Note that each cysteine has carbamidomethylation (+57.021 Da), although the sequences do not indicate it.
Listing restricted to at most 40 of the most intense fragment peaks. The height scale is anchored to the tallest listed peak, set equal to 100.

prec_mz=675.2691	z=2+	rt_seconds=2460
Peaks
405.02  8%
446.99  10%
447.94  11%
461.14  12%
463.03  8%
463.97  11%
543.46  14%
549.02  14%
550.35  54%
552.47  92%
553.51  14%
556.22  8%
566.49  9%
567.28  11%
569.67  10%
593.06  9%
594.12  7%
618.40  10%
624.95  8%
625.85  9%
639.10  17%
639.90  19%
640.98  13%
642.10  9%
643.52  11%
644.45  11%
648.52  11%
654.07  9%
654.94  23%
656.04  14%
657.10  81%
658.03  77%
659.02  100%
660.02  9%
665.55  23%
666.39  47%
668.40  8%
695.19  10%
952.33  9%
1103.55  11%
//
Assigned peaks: y8++ 550.35, y4 566.49, p-H2O++ 666.39, y5 695.19, y7 952.33
Candidates, best first:
#1 SYM[Oxidation]QEEDFER (good, 90%)
Monoisotopic mass: 1348.5241 Da
Precursor mass error: -0.4 ppm
Share of listed intensity explained: 15%
Residues whose order the peaks leave open: S1-Y2, Q4-E5, D7-R10

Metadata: The peptides result from digestion with trypsin. Ion dissociation was performed by CID. Fragments were measured at unit resolution, so match them within 0.5 m/z.